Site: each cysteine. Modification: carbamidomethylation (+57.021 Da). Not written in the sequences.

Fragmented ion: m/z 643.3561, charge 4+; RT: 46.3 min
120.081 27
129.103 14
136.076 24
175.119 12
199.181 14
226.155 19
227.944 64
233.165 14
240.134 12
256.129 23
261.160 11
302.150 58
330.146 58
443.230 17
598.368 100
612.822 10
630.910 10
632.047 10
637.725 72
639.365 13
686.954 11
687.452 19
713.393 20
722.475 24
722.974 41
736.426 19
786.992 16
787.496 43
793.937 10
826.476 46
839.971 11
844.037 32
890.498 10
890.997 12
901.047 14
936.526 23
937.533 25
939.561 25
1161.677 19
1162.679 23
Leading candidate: SPALFIYTSGTTGLPKPAILTHER (prob. 60%); else something unlisted (prob. 40%)
Identified fragments: 120.081: imm(F); 136.076: imm(Y); 175.119: y1; 256.129: b3; 936.526: y8; 937.533: y8 isotope; 1161.677: y10; 1162.679: y10 isotope

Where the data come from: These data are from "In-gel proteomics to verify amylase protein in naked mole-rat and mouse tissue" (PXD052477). The study's record names Mus musculus and Heterocephalus glaber. The sample: extract: in-gel tryptic digest. Digestion: trypsin. Tandem mass spectra were obtained on Orbitrap Exploris 480 by means of HCD fragmentation.